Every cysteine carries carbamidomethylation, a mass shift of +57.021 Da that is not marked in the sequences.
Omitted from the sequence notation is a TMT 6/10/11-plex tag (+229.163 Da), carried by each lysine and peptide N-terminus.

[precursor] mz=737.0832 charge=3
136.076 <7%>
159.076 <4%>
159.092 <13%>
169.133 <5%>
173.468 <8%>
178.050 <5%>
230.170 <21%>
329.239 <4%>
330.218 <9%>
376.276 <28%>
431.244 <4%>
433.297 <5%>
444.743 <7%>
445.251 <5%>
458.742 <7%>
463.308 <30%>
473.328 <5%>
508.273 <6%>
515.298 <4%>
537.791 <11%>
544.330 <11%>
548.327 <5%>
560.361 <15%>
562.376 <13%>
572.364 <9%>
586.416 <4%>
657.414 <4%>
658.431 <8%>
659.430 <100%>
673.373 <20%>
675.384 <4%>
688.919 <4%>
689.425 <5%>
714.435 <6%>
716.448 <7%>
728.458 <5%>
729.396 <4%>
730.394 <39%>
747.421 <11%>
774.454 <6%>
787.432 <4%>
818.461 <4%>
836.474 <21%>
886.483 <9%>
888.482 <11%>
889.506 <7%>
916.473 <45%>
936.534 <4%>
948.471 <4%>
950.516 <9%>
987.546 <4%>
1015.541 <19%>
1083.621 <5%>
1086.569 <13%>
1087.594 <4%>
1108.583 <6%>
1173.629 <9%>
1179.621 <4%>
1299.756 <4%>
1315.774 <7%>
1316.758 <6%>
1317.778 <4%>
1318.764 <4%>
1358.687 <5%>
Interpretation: TFTPAAANAVYVVDPSK - 99%
PTMs: only the fixed ones
Chemical formula: C96[13C]8H163N21[15N]2O29
Mass error: +3.7 ppm
Matched intensity: 21%
Backbone bonds with an ion: 9 of 16
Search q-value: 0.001
Measured neutral mass: 2208.228 Da
Fragment ions:
- imm Y, 136.076
- tag ion, 230.170
- y1, 376.276
- y2, 463.308
- y3, 560.361
- y4, 675.384
- b5, 747.421
- y5, 774.454
- b6, 818.461
- b7, 889.506
- b10, 1173.629

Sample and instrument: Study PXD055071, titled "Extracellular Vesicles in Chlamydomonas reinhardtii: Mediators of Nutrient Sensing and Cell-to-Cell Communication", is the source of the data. The specimen is from Chlamydomonas reinhardtii. Recorded for this sample: material: extracellular vesicles from culture medium. Protease for the digest: trypsin. Instrument and fragmentation method: Orbitrap Fusion, HCD.